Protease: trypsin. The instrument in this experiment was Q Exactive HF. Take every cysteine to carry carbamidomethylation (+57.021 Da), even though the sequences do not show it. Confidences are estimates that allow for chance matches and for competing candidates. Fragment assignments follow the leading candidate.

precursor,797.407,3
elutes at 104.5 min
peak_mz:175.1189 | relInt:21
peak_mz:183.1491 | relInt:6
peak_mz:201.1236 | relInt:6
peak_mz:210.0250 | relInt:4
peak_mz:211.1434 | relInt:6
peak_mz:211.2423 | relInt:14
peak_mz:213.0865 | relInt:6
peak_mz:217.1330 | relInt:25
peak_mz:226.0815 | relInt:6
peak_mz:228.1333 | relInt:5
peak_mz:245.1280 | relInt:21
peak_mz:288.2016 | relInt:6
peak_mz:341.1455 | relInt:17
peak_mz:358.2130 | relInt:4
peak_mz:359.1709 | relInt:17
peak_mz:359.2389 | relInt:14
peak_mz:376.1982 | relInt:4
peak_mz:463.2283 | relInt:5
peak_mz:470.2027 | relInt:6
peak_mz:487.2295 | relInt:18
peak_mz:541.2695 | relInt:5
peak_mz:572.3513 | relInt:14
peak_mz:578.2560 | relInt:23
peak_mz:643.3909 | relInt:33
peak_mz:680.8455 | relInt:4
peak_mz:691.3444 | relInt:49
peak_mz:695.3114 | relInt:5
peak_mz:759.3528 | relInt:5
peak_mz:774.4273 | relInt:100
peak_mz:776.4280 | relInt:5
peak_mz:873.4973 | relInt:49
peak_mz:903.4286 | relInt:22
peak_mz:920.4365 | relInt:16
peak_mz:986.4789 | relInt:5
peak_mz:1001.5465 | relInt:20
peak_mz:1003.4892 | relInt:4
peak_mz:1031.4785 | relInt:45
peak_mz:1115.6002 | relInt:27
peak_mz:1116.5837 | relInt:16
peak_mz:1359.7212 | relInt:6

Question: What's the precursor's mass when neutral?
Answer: 2389.199 Da, i.e. (m/z − 1.00728) × 3.

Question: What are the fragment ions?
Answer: 175.1189 is y1 +R; 288.2016 is y2 +L; 359.2389 is y3 +A; 572.3513 is y5 +NV; 643.3909 is y6 +A; 774.4273 is y7 +M; 873.4973 is y8 +V; 1001.5465 is y9 +Q; 1115.6002 is y10 +N; 1359.7212 is y12 +PF; 211.1434 is b2 +IP; 358.2130 is b3 +F; 691.3444 is b6 +FAD; 903.4286 is b8 +PD; 1031.4785 is b9 +Q; 183.1491 is a2; 1003.4892 is a9; 213.0865 is DP internal; 217.1330 is PF-CO internal; 228.1333 is QV internal; 245.1280 is PF internal; 341.1455 is PDQ internal; 359.1709 is PFN internal; 487.2295 is QPFN internal

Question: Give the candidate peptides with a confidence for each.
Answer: IPFFADPDQPFNQVMANVALR, probability 99%

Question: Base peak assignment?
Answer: m/z 774.4273: y7, the last 7 residues (MANVALR), charge 1+.

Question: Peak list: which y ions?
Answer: y1, y2, y3, y5, y6, y7, y8, y9, y10 and y12.